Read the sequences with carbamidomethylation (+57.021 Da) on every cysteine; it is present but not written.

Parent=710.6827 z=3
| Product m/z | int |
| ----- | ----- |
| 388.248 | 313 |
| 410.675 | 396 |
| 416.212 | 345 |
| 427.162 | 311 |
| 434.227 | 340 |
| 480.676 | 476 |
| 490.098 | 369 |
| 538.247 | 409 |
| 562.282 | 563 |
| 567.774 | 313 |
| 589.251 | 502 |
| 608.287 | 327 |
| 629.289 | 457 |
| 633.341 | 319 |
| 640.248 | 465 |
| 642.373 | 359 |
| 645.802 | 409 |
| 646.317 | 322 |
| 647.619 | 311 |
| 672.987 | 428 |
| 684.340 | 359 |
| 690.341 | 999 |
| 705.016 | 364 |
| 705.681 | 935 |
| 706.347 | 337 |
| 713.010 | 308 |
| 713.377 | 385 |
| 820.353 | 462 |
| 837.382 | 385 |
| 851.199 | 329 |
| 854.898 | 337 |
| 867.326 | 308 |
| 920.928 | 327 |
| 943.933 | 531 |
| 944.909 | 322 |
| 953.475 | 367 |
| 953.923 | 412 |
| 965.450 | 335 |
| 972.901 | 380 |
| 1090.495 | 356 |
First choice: LLQDKDQLT[Dehydrated]QQM[Oxidation]QQGTTR (prob. 25%)
Ions assigned: 538.247 (y(9)-H2O++), 690.341 (y(6)), 705.016 (precursor-NH3+++), 713.377 (b(6)), 820.353 (y(7)-NH3), 837.382 (y(7)), 943.933 (y(16)-NH3++), 965.450 (y(8))

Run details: The sample: organism: Macaca fascicularis; material: sperm. Digestion enzyme: trypsin. Measurements were performed with timsTOF Pro as the instrument.